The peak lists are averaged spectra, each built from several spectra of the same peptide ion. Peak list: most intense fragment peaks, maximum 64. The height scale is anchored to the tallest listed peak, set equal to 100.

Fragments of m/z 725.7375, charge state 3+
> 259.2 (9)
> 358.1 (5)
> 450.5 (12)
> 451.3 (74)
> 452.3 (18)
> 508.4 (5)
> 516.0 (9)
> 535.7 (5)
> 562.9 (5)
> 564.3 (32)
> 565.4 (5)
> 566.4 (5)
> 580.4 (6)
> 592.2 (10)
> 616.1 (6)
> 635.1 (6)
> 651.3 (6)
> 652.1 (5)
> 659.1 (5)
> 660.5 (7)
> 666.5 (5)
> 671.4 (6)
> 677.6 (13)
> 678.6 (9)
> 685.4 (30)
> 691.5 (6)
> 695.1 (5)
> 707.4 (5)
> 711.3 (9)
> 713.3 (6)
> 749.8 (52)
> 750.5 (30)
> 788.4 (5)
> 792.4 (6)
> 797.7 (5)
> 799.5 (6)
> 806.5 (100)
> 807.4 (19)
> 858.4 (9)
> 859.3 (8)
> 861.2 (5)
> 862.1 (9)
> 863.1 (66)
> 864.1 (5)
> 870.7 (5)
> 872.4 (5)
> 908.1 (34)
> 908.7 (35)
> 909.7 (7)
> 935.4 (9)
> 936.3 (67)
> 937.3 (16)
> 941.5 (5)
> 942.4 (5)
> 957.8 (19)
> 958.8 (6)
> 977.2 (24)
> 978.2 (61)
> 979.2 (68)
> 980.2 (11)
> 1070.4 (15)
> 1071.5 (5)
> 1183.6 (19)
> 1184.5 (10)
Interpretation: [iTRAQ8plex]-MAQ[Deamidated]YAAELWELLK[iTRAQ8plex]
Match confidence: 99%
Calculated mass: 2174.1907 Da
Intensity explained: 46%
Protein match: Ferredoxin--NADP reductase, leaf isozyme 2, chloroplastic (LFNR2, Q8W493)
Fragment annotation:
> 259.2 (9) unknown
> 358.1 (5) unknown
> 450.5 (12) unknown
> 451.3 (74) y1
> 452.3 (18) y1 isotope
> 508.4 (5) unknown
> 516.0 (9) unknown
> 535.7 (5) b7++
> 562.9 (5) unknown
> 564.3 (32) y2
> 565.4 (5) y2 isotope
> 566.4 (5) unknown
> 580.4 (6) unknown
> 592.2 (10) b8++
> 616.1 (6) unknown
> 635.1 (6) unknown
> 651.3 (6) unknown
> 652.1 (5) unknown
> 659.1 (5) unknown
> 660.5 (7) y3-NH3
> 666.5 (5) unknown
> 671.4 (6) unknown
> 677.6 (13) y3
> 678.6 (9) unknown
> 685.4 (30) b9++
> 691.5 (6) unknown
> 695.1 (5) unknown
> 707.4 (5) unknown
> 711.3 (9) unknown
> 713.3 (6) unknown
> 749.8 (52) b10++
> 750.5 (30) unknown
> 788.4 (5) unknown
> 792.4 (6) unknown
> 797.7 (5) unknown
> 799.5 (6) b4
> 806.5 (100) y4
> 807.4 (19) y4 isotope
> 858.4 (9) unknown
> 859.3 (8) unknown
> 861.2 (5) unknown
> 862.1 (9) unknown
> 863.1 (66) b12++
> 864.1 (5) unknown
> 870.7 (5) y12++
> 872.4 (5) unknown
> 908.1 (34) unknown
> 908.7 (35) unknown
> 909.7 (7) unknown
> 935.4 (9) unknown
> 936.3 (67) unknown
> 937.3 (16) unknown
> 941.5 (5) b6
> 942.4 (5) unknown
> 957.8 (19) unknown
> 958.8 (6) unknown
> 977.2 (24) unknown
> 978.2 (61) unknown
> 979.2 (68) unknown
> 980.2 (11) unknown
> 1070.4 (15) b7
> 1071.5 (5) b7 isotope
> 1183.6 (19) b8
> 1184.5 (10) b8 isotope

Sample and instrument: The sample derives from Arabidopsis thaliana. Fragmentation type: CID. Expect fragment mass errors of up to 0.5 m/z.